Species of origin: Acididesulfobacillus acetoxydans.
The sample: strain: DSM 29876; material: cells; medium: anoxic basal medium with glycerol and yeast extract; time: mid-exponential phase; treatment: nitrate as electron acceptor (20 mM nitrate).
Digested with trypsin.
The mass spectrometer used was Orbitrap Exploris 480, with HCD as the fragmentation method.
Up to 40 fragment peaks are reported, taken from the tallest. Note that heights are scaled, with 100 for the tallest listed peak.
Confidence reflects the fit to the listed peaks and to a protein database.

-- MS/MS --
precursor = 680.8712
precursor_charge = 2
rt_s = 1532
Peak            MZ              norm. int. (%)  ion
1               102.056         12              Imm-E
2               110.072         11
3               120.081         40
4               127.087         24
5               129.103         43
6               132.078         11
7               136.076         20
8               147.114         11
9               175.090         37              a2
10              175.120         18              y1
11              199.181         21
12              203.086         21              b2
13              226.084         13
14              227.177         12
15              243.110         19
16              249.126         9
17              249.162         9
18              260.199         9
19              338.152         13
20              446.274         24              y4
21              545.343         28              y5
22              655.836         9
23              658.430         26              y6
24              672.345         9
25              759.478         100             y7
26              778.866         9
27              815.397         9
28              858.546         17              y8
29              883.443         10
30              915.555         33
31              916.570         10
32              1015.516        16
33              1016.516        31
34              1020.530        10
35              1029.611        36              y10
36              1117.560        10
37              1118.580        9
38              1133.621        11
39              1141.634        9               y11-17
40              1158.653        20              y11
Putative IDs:
1. AMENGVTIVGLTR 99%
Chemical formula: C57H101N17O19S | Calculated monoisotopic mass: 1359.7180 Da | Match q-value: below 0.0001 | Protein match: Transcription attenuation protein MtrB (DEACI_1976, A0A8S0WGX2) | Residues: 26-38 | Species: Acididesulfobacillus acetoxydans | Stretches of unproven order: A1-M2, N4-G5, G10-T12